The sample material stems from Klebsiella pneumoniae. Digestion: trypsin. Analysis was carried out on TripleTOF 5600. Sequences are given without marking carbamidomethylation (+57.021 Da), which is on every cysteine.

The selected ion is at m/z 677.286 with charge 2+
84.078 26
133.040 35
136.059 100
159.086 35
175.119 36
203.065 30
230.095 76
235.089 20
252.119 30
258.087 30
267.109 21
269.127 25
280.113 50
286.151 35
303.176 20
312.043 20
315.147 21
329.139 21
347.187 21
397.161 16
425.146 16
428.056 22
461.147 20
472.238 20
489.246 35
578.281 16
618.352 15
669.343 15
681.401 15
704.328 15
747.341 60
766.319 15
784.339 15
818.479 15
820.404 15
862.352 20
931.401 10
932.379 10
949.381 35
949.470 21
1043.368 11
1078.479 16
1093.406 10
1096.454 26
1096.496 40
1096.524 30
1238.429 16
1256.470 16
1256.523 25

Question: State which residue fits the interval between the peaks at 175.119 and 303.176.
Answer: For a gap of 128.057, the match is glutamine (Q), with residue mass 128.059.

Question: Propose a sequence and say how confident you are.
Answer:
  PCFSDEEWQR | 0.99

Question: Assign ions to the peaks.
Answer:
mz,ion
175.119,y1
303.176,y2
747.341,y5
862.352,y6
1096.454,y8
1256.523,y9
258.087,b2
286.151,y2-17
472.238,y3-17
931.401,y7-18
932.379,y7-17
1078.479,y8-18
230.095,a2
461.147,internal SDEE

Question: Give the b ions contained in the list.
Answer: b2.

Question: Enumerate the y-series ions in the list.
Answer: y1, y2, y5, y6, y8 and y9.